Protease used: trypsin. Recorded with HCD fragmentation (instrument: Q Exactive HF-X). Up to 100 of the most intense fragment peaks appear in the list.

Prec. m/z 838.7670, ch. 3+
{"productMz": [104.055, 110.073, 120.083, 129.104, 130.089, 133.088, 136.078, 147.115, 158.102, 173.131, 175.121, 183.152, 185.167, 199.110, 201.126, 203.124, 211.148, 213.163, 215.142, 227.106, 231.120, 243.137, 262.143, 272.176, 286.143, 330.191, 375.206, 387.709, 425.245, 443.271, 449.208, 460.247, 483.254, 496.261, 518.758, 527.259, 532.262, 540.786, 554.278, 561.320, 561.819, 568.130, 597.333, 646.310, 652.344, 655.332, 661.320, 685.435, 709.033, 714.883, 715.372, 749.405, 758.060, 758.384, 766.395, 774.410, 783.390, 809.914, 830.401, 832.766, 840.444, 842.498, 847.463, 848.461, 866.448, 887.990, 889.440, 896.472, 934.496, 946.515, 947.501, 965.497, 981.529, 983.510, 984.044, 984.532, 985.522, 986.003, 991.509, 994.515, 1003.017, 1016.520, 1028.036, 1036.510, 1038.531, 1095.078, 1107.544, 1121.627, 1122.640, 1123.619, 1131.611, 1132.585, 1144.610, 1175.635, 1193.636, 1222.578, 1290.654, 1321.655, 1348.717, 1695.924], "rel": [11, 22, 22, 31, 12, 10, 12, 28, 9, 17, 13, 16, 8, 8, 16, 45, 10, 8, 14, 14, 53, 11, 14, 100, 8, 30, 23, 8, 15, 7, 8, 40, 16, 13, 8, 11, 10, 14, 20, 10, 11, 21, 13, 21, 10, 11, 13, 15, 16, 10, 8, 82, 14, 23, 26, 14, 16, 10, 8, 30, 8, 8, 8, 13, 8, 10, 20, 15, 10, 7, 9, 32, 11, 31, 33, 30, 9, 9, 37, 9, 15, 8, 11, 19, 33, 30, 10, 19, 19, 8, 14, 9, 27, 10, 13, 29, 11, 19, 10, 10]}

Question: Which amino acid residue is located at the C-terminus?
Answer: Residue: lysine (K).

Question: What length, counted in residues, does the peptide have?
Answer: 22 residues long.

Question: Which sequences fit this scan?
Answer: EIFHQQLSPIVDAFDKGEPTDK
Estimated confidence: 99%

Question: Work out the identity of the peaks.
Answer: 147.12 y1, 262.14 y2, 460.25 y4, 646.31 y6, 774.41 y7, 387.71 y7^2, 889.44 y8, 1036.51 y9, 518.76 y9^2, 1107.54 y10, 554.28 y10^2, 1222.58 y11, 1321.66 y12, 661.32 y12^2, 766.40 y14^2, 809.91 y15^2, 866.45 y16^2, 994.52 y18^2, 709.03 y19^3, 758.06 y20^3, 243.14 b2, 655.33 b5, 783.39 b6, 896.47 b7, 983.51 b8, 540.79 b9^2, 597.33 b10^2, 1028.04 b18^2, 129.10 y1-H2O, 130.09 y1-NH3, 286.14 y5-H2O^2, 986.00 y18-NH3^2, 965.50 b8-H2O, 483.25 b8-H2O^2, 1175.64 b10-H2O, 215.14 a2, 832.77 precursor-H2O^3, 425.25 PIVD internal, 110.07 imm H, 120.08 imm F